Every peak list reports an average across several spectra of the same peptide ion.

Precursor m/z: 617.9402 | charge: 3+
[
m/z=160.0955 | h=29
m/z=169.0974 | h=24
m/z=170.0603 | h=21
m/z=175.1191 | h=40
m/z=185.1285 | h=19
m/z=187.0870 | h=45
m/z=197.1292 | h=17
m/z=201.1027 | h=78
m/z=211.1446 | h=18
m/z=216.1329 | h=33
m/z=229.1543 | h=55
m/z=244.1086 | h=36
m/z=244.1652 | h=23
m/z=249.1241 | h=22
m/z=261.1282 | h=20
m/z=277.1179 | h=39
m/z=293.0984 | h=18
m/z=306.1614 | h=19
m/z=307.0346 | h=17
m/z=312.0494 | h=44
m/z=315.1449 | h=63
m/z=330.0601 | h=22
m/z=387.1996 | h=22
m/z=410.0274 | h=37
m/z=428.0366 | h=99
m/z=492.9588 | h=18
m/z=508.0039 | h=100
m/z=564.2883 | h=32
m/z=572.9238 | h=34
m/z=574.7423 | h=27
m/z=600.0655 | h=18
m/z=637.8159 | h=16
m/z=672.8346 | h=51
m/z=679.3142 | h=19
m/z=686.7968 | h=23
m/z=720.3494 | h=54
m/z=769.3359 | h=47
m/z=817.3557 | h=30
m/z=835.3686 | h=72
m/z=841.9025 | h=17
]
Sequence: AGWFELSKSS(ph)DNQFR
Conf.: about even
Alternatives: AGWFELSKS(ph)SDNQFR (less likely)
Protein match: UPF0339 protein YegP (yegP, P76402); Position in protein: 2-16; Species: Escherichia coli
Ion assignments, taking the likeliest candidate:
[
m/z=160.0955 | h=29 | id=?
m/z=169.0974 | h=24 | id=?
m/z=170.0603 | h=21 | id=?
m/z=175.1191 | h=40 | id=y1+
m/z=185.1285 | h=19 | id=?
m/z=187.0870 | h=45 | id=?
m/z=197.1292 | h=17 | id=?
m/z=201.1027 | h=78 | id=?
m/z=211.1446 | h=18 | id=?
m/z=216.1329 | h=33 | id=?
m/z=229.1543 | h=55 | id=?
m/z=244.1086 | h=36 | id=?
m/z=244.1652 | h=23 | id=?
m/z=249.1241 | h=22 | id=?
m/z=261.1282 | h=20 | id=?
m/z=277.1179 | h=39 | id=?
m/z=293.0984 | h=18 | id=?
m/z=306.1614 | h=19 | id=?
m/z=307.0346 | h=17 | id=?
m/z=312.0494 | h=44 | id=?
m/z=315.1449 | h=63 | id=b3+
m/z=330.0601 | h=22 | id=?
m/z=387.1996 | h=22 | id=?
m/z=410.0274 | h=37 | id=?
m/z=428.0366 | h=99 | id=?
m/z=492.9588 | h=18 | id=?
m/z=508.0039 | h=100 | id=?
m/z=564.2883 | h=32 | id=y4+
m/z=572.9238 | h=34 | id=?
m/z=574.7423 | h=27 | id=y9++
m/z=600.0655 | h=18 | id=?
m/z=637.8159 | h=16 | id=?
m/z=672.8346 | h=51 | id=?
m/z=679.3142 | h=19 | id=y5+
m/z=686.7968 | h=23 | id=y11-H2O++
m/z=720.3494 | h=54 | id=y12-H3PO4++
m/z=769.3359 | h=47 | id=y12++
m/z=817.3557 | h=30 | id=?
m/z=835.3686 | h=72 | id=y7-H3PO4+
m/z=841.9025 | h=17 | id=y14-H3PO4++
]

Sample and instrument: Source species: Escherichia coli. Peptides were fragmented with HCD.